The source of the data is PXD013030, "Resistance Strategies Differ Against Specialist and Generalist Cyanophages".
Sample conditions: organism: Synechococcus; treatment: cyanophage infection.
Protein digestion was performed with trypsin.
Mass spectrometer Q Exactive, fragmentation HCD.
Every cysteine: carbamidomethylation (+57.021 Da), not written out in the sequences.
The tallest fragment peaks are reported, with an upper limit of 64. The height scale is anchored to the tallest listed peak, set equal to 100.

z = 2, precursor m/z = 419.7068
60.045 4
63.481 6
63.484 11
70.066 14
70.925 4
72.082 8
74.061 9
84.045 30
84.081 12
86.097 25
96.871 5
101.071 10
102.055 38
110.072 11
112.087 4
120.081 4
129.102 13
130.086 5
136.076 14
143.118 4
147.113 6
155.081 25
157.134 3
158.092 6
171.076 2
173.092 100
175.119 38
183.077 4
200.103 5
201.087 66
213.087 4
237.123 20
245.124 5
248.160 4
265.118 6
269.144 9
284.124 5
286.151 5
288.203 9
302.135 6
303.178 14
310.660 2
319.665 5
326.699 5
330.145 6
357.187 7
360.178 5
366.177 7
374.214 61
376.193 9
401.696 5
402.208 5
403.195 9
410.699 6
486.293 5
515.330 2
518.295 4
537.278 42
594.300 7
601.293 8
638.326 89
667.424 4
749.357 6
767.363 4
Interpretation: AETYAQR - 0.99
Mods: none
Elemental formula: C35H55N11O13
Calculated monoisotopic mass: 837.3981 Da
Cleavages seen: 6 of 6
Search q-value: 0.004
Specificity: one end was not made by the enzyme
Stretches of unproven order: none
Marked peaks: y(1) (175.119) | y(2) (303.178) | y(3) (374.214) | y(4) (537.278) | y(4)++ (269.144) | y(5) (638.326) | y(5)++ (319.665) | y(6) (767.363) | b(2) (201.087) | b(3) (302.135) | y(1)-NH3 (158.092) | y(2)-NH3 (286.151) | y(3)-NH3 (357.187) | y(5)-H2O++ (310.660) | y(6)-H2O (749.357) | b(2)-H2O (183.077) | b(3)-H2O (284.124) | a(2) (173.092) | p-H2O++ (410.699) | internal AQ (200.103) | internal TY-CO (237.123) | internal TY (265.118) | immonium T (74.061) | immonium E-H2O (84.045) | immonium Q (101.071) | immonium E (102.055) | immonium R-NH3 (112.087) | immonium Y (136.076)